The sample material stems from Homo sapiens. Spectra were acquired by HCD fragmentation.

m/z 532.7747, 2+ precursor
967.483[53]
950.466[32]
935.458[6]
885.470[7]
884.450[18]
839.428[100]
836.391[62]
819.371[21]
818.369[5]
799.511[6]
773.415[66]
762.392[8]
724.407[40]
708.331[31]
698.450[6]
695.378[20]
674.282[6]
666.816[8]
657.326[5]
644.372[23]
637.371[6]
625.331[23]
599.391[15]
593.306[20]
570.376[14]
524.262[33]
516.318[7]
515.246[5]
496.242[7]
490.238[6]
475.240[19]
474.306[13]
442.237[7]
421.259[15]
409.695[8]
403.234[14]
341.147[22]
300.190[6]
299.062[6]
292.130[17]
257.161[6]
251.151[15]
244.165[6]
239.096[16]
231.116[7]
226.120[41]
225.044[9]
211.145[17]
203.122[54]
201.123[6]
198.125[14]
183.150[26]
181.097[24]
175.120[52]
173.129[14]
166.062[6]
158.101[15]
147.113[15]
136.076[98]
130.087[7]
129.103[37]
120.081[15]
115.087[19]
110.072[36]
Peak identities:
* 136.076 = immonium Y
* 173.129 = int TV-28
* 175.120 = y1
* 198.125 = a2
* 201.123 = int TV
* 226.120 = b2
* 257.161 = y2-17
* 341.147 = b3
* 474.306 = y4
* 475.240 = y8-18^2+
* 524.262 = p-17^2+
* 637.371 = y5
* 674.282 = b6-18
* 724.407 = y6
* 839.428 = y7
* 950.466 = y8-17
* 967.483 = y8
Best match: PQDSYTVVR, almost certain
PTMs: none | Calculated mass: 1063.5298 Da | Precursor error: +4.7 ppm | Species: Homo sapiens | Neutral mass: 1063.535 Da